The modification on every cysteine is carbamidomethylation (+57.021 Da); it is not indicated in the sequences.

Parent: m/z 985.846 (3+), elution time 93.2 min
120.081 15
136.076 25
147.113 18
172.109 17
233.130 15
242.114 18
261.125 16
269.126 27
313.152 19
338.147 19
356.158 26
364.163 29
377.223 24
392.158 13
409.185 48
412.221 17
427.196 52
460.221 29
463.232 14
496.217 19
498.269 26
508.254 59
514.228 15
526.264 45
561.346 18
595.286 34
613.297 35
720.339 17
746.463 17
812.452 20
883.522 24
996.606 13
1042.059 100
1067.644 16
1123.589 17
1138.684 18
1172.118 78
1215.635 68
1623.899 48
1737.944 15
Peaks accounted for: 746.463: y7; 883.522: y8 +H; 996.606: y9 +L; 1067.644: y10 +A; 1138.684: y11 +A; 1623.899: y16; 812.452: y16^2; 1737.944: y17 +N; 1042.059: y20^2 +PTF; 1123.589: y21^2 +Y; 1172.118: y22^2 +P; 1215.635: y23^2 +S; 269.126: b4; 356.158: b5 +S; 427.196: b6 +A; 526.264: b7 +V; 613.297: b8 +S; 338.147: b5-H2O; 409.185: b6-H2O; 508.254: b7-H2O; 595.286: b8-H2O; 498.269: a7; 233.130: int PY-CO; 242.114: int PGS; 261.125: int PY; 313.152: int PGSA; 412.221: int PGSAV; 460.221: int PTFN; 720.339: int PYPTFN; 120.081: imm F; 136.076: imm Y
Ranking:
1) GGPGSAVSPYPTFNPSSDVAALHKAIMVKG: 90%
Mods: none | Explained intensity: 85% | Protein: Annexin A1 (ANXA1, P04083) | Order not fixed by the main ion series: G1-G4, P11-F13, P15-V19, K24-G30

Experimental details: This one is from Homo sapiens. Sample details: material: saliva; clinical group: healthy; fraction: 7. Fragmentation method: HCD.